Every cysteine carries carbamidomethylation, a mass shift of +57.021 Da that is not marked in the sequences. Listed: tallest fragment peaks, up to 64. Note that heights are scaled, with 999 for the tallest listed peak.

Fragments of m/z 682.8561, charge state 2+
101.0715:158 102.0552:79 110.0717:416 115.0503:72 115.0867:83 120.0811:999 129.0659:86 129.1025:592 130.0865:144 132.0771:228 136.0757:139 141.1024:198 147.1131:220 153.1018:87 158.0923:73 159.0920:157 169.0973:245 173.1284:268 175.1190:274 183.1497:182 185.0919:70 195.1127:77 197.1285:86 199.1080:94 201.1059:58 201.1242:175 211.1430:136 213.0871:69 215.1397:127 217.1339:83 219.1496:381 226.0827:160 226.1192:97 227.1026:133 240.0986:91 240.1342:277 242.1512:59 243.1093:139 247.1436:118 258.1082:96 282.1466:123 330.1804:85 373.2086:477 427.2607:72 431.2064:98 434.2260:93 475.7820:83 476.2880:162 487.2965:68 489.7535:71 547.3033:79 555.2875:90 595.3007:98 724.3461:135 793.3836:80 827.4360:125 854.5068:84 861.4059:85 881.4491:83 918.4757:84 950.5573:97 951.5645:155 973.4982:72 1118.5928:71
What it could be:
1. FVTVEELLDTAK [0.90]
Modifications: none
Calculated monoisotopic mass: 1363.7235 Da
Intensity explained: 32%
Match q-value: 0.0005
From protein: T-complex 11 like 1 (TCP11L1, A0ABI7XNX7)
Protein positions: 60-71
Protein's organism: Felis catus
Observed mass: 1363.698 Da
Residues the ladder does not order: F1-V2, T3-V4, E5-L7, D9-A11
Annotated peaks:
101.0715 158 none
102.0552 79 E immonium
110.0717 416 none
115.0503 72 none
115.0867 83 none
120.0811 999 F immonium
129.0659 86 none
129.1025 592 y1-H2O
130.0865 144 y1-NH3
132.0771 228 none
136.0757 139 none
141.1024 198 none
147.1131 220 y1
153.1018 87 none
158.0923 73 none
159.0920 157 none
169.0973 245 none
173.1284 268 none
175.1190 274 none
183.1497 182 none
185.0919 70 none
195.1127 77 none
197.1285 86 none
199.1080 94 none
201.1059 58 none
201.1242 175 y2-NH3
211.1430 136 none
213.0871 69 none
215.1397 127 none
217.1339 83 none
219.1496 381 a2
226.0827 160 none
226.1192 97 none
227.1026 133 none
240.0986 91 none
240.1342 277 none
242.1512 59 none
243.1093 139 none
247.1436 118 b2
258.1082 96 none
282.1466 123 none
330.1804 85 b3-H2O
373.2086 477 none
427.2607 72 none
431.2064 98 none
434.2260 93 y4
475.7820 83 none
476.2880 162 none
487.2965 68 none
489.7535 71 none
547.3033 79 y5
555.2875 90 none
595.3007 98 none
724.3461 135 none
793.3836 80 none
827.4360 125 none
854.5068 84 none
861.4059 85 none
881.4491 83 none
918.4757 84 y8
950.5573 97 none
951.5645 155 none
973.4982 72 none
1118.5928 71 y10

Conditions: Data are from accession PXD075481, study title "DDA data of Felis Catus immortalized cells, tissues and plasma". Species: Felis catus. Resource study building a PeptideAtlas of the domestic cat proteome from immortalized feline cell lines, several tissues and serum using DDA proteomics. Tissues come from a single healthy cat, acquired as technical replicate runs; the aim is identification coverage, not comparison between groups. Experimental condition: material: brain tissue; health: healthy. The digestion used trypsin. Spectra were acquired by HCD fragmentation; the instrument was Q Exactive HF.